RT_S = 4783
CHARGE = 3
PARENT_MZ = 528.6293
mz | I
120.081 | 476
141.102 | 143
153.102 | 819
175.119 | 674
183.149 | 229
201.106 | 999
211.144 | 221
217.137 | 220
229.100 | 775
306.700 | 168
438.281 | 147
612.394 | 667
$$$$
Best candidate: IPMIGFTPDPAIRR
Confidence: possible
Precursor neutral mass: 1582.866 Da
Peak identities:
120.08 immonium F
175.12 y1+
183.15 a2+
201.11 PM-CO internal
211.14 b2+
229.10 PM internal
306.70 y5++
438.28 PAIR internal
612.39 y5+

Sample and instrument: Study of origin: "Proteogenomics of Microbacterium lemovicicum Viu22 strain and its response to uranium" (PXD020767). The sample was obtained from Microbacterium sp. LEw-1055. Shotgun proteomics of the bacterium Microbacterium lemovicicum Viu22 exposed to 10 µM uranyl nitrate versus an untreated control, sampled at 30 min, 4 h and 24 h. Proteins were identified against a database derived from the strain's complete genome. Sample details: strain: Viu22. The enzyme used for digestion was trypsin. Instrument: Q Exactive HF.